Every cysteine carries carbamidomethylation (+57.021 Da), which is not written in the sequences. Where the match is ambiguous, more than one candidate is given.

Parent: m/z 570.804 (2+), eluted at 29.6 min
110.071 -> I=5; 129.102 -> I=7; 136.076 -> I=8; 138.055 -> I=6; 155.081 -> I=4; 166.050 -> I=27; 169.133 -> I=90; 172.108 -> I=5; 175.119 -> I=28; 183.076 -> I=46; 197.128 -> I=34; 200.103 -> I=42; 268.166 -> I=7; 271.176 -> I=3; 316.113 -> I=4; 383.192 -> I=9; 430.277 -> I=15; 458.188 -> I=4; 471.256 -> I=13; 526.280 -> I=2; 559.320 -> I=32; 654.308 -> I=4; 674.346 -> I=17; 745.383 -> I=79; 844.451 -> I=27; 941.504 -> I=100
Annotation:
ion	m/z
y1 +R	175.119
y4 +AAI	430.277
y5 +E	559.320
y6 +D	674.346
y7 +A	745.383
y8 +V	844.451
y9 +P	941.504
y9++	471.256
b2 +AQ	200.103
y2-NH3	271.176
y10-H2O++	526.280
b2-NH3	183.076
a2	172.108
internal PV-CO	169.133
internal PV	197.128
internal PVA	268.166
internal ADE	316.113
internal PVAD	383.192
First choice: AQPVADEAAIR (prob. 0.99)
PTMs: none
Calculated monoisotopic mass: 1139.5935 Da
Intensity explained: 89%
Bond coverage: 7 of 10
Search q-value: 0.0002
From protein: Chaperonin GroEL 2 (groEL2, Q5N3T6)
Organism: Synechococcus sp.
Measured neutral mass: 1139.593 Da
Residues whose order the peaks leave open: A1-Q2, A8-I10

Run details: The sample derives from Synechococcus elongatus PCC 7942 = FACHB-805. Sample conditions: strain: PCC 7942; material: isolated thylakoid membranes; genotype: wild type; medium: BG11; treatment: growth light (40 µmol photons m-2 s-1); time: 14 days. For digestion, trypsin was used. MS/MS acquired on Q Exactive.